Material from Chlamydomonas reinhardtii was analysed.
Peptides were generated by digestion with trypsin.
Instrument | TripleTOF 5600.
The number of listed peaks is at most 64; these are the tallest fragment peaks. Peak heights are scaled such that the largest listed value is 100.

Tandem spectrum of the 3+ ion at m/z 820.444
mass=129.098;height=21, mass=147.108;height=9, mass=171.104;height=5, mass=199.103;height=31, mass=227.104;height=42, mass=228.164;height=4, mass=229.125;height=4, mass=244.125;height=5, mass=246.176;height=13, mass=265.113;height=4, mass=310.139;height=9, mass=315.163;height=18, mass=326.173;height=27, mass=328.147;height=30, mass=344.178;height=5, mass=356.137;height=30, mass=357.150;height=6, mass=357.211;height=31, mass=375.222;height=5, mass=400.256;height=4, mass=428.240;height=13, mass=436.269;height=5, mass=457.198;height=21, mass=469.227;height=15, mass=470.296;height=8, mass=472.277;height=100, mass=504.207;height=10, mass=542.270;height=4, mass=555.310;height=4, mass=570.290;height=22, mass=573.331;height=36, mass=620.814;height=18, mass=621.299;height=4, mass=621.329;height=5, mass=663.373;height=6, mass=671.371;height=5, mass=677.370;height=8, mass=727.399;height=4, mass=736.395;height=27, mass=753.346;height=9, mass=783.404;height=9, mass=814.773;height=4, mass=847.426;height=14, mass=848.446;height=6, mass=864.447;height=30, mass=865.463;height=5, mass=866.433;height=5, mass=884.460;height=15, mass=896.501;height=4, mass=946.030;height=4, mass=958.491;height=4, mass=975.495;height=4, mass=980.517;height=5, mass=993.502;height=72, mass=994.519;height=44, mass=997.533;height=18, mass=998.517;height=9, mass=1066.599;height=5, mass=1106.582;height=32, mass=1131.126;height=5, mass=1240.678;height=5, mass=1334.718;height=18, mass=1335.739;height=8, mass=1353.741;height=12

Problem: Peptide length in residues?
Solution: Peptide length = 21 residues.

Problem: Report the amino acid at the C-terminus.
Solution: It is lysine (K).

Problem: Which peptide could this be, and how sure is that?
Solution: TPEELSNLIKDLIEQYTPEVK
Chance of being right: 99%

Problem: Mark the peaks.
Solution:
ion	m/z
internal-PE	227.104
y_2	246.176
b_3-H2O	310.139
internal-PEV	326.173
b_3	328.147
y_3-H2O	357.211
y_3	375.222
b_4	457.198
y_4	472.277
y_5-H2O	555.310
b_5	570.290
y_5	573.331
b_11 2+	620.814
b_12 2+	677.370
y_6	736.395
b_7-H2O	753.346
precursor-NH3 3+	814.773
y_7-NH3	847.426
y_7	864.447
b_8-H2O	866.433
y_8-H2O	975.495
b_9-NH3	980.517
y_8	993.502
b_17 2+	994.519
b_9	997.533
y_18 2+	1066.599
y_9	1106.582
y_19 2+	1131.126
y_11	1334.718
b_12-H2O	1335.739
b_12	1353.741